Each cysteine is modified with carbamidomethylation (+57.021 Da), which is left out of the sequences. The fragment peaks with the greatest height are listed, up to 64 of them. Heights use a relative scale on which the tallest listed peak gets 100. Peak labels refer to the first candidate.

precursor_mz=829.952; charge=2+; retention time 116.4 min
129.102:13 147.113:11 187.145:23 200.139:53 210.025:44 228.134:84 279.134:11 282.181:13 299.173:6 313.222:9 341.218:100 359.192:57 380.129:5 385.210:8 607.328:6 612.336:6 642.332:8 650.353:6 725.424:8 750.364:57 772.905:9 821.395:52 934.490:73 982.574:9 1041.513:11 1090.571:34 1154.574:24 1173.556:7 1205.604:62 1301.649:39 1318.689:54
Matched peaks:
147.113: y1
750.364: y8
821.395: y9
934.490: y10
1090.571: y12
1205.604: y13
1318.689: y14
228.134: b2
341.218: b3
725.424: b7
129.102: y1-H2O
1301.649: y14-NH3
200.139: a2
313.222: a3
385.210: int IDGV
Proposed sequence: NLIIDGVLAGSSAEATK (secure, 99%)
PTMs: none
Calculated mass: 1657.8887 Da
Share of listed intensity explained: 73%
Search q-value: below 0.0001
Protein: D-2-hydroxyglutarate dehydrogenase, mitochondrial (dhgd-1, G5EE46)
Location: 335-351
Protein's organism: Caenorhabditis elegans
Stretches of unproven order: N1-L2, G6-V7, G10-T16

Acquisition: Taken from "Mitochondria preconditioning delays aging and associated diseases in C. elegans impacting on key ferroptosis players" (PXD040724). The sample was taken from Caenorhabditis elegans. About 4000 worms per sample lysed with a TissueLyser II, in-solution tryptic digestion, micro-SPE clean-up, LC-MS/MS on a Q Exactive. Sample details: material: whole worms; extract: tryptic digest of worm lysate. Enzyme: trypsin. The instrument was Q Exactive.